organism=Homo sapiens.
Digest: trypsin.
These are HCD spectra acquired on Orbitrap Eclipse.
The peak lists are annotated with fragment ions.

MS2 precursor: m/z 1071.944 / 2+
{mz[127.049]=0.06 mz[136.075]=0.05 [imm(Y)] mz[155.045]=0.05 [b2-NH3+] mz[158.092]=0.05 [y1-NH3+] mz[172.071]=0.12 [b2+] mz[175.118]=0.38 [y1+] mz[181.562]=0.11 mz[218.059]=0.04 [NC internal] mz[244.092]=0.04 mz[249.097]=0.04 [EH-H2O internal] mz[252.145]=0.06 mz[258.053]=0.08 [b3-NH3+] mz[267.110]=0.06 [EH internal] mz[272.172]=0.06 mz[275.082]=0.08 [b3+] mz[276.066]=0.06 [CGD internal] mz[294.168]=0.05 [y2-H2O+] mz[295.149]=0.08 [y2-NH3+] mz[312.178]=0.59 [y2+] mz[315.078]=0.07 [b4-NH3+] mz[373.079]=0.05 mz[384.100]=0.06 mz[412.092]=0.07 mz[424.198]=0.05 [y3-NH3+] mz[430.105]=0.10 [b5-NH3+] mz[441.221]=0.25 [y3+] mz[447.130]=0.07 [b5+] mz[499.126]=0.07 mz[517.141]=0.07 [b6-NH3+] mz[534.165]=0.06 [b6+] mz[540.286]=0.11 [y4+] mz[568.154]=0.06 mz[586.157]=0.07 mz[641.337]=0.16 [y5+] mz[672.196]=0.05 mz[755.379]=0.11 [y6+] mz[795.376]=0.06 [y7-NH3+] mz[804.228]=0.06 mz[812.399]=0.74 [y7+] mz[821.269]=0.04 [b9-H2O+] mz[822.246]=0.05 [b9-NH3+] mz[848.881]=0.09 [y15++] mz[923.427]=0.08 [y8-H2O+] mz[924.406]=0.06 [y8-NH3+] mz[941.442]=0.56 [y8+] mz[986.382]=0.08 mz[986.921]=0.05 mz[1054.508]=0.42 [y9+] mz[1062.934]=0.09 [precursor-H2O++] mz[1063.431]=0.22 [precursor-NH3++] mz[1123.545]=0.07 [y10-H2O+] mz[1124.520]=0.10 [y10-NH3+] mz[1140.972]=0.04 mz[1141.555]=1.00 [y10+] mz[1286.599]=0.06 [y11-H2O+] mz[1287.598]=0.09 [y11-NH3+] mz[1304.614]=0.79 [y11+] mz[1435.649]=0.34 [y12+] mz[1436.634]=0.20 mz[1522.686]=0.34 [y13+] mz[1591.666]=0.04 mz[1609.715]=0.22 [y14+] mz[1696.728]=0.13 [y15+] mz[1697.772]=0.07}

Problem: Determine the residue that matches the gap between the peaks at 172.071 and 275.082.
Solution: Subtraction gives 103.011, which matches the residue mass of cysteine (C) (103.009).

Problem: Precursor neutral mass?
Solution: From (m/z − 1.00728) × 2 we get 2141.873 Da.

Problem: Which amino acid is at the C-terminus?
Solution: Arginine, written R.

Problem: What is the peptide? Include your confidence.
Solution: GNCGDSSSMYSLEGNTVEHR
Confidence: almost certain, 99%
Runners-up: nothing close

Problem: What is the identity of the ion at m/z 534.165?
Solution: m/z 534.165 is b6+: the first 6 residues (GNCGDS), charge 1+.

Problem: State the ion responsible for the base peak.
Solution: It is y10+ at m/z 1141.555: the last 10 residues (SLEGNTVEHR), charge 1+.

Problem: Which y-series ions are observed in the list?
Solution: y1, y2, y3, y4, y5, y6, y7, y8, y9, y10, y11, y12, y13, y14 and y15.

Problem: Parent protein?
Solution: Mucin-5AC (MUC5AC, P98088), residues 5559 to 5578.